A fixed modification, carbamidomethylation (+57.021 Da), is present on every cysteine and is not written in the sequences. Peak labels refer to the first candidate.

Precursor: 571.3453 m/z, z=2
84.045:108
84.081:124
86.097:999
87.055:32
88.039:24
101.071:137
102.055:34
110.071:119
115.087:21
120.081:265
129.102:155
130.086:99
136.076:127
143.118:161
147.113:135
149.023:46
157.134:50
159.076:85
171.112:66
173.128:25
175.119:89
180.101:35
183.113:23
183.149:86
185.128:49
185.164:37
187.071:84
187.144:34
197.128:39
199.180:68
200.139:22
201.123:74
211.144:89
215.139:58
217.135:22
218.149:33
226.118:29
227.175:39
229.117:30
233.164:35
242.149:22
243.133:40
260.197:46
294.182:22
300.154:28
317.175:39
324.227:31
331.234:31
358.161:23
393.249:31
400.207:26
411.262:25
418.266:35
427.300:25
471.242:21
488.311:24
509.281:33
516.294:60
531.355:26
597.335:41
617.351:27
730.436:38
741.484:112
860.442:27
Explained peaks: y1 +K 147.113, y2 +A 218.149, y3 +L 331.234, y4 +S 418.266, y5 +I 531.355, y7 +PL 741.484, b2 +DA 187.071, b3 +L 300.154, y1-18 129.102, y1-17 130.086, y2-18 200.139, y2-17 201.123, a1 88.039, a2 159.076, PLI internal 324.227, PLIS internal 411.262, K-17 immonium 84.081, L/I immonium 86.097
Proposed peptide: DALTPLISLAK, 0.99
Modified residues: none | Elemental formula: C52H92N12O16 | Share of listed intensity explained: 46% | Neutral mass: 1140.676 Da

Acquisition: Sample origin: Schistosoma mansoni. Experimental condition: material: male head; time: adult, 45 days after mouse infection; sex: male. The proteins underwent trypsin digestion.